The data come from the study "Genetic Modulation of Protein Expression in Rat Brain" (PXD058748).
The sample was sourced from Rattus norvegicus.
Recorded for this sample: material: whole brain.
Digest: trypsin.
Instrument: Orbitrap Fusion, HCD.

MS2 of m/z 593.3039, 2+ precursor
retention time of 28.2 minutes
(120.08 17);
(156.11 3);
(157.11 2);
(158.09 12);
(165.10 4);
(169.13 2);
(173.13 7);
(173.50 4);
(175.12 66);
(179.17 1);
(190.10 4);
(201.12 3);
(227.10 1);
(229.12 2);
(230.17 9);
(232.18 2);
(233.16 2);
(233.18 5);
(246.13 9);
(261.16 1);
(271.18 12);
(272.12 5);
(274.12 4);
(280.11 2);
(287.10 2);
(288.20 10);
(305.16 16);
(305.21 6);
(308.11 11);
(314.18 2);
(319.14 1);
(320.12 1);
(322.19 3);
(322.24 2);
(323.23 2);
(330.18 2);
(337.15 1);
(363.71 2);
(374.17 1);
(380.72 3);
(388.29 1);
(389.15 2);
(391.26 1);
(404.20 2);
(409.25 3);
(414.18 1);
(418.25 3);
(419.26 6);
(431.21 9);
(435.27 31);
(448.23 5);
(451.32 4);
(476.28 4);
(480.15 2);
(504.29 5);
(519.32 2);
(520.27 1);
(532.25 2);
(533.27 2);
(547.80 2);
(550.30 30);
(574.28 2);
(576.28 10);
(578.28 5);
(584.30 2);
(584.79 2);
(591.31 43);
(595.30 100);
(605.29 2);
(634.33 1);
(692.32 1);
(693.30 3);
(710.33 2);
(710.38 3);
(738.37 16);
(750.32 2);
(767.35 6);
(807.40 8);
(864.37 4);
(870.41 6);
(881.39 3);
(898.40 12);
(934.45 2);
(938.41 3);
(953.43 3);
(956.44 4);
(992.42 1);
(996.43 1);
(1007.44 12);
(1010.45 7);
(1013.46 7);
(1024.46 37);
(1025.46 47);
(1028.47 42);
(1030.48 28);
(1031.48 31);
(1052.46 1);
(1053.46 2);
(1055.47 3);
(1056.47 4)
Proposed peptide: [+304.2071]-NGDFC[+57.0215]IR (very strong)
Chemical formula: C44[13C]7H81N13[15N]2O15S
Monoisotopic mass: 1184.5933 Da
Error: -0.0 ppm
Cleavages seen: 6 of 6
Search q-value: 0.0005
Neutral mass: 1184.593 Da
Fragment ions: 120.08 (F immonium), 157.11 (y1-18), 158.09 (y1-17), 175.12 (y1), 246.13 (int C[+57.0215]I-28), 271.18 (y2-17), 274.12 (int C[+57.0215]I), 280.11 (int FC[+57.0215]-28), 288.20 (y2), 305.21 (cleaved tag), 308.11 (int FC[+57.0215]), 320.12 (int GDF), 391.26 (a1), 419.26 (b1), 431.21 (y3-17), 448.23 (y3), 476.28 (b2), 480.15 (int GDFC[+57.0215]), 574.28 (b3-17), 578.28 (y4-17), 584.30 (prec-18^2+), 584.79 (prec-17^2+), 591.31 (b3), 595.30 (y4), 692.32 (y5-18), 693.30 (y5-17), 710.33 (y5), 710.38 (a4), 738.37 (b4), 750.32 (y6-17), 767.35 (y6), 870.41 (a5), 898.40 (b5)